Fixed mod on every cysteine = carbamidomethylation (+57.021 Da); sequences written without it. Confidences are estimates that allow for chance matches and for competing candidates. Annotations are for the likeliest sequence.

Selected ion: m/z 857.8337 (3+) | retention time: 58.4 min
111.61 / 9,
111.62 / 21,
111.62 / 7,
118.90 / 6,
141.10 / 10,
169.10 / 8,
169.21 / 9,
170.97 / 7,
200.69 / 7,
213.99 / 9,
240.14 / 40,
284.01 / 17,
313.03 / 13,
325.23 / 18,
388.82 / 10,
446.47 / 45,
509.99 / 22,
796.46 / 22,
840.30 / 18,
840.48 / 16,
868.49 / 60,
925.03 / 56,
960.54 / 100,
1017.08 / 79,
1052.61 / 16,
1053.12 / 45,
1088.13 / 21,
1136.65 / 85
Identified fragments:
  796.46 y(16)++
  868.49 y(18)++ +GS
  925.03 y(19)++ +L
  960.54 y(20)++ +A
  1017.08 y(21)++ +L
  1052.61 y(22)++ +A
  1088.13 y(23)++ +A
  1136.65 y(24)++ +P
  141.10 internal PA-CO
  169.10 internal PA
  240.14 internal PAA
Best hit: LSVPAALALGSAALGAAFATGLFLGRR
Est. probability: 0.90
Modifications: none
Chemical formula: C118H195N33O31
Error: +3.7 ppm
Intensity explained: 64%
Cleavages seen: 8 of 26
Source protein: Catechol O-methyltransferase domain-containing protein 1 (COMTD1, Q86VU5)
Taxon: Homo sapiens
Neutral mass: 2570.479 Da

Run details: Sample species: Homo sapiens. Digestion protease: trypsin. Fragmentation: HCD.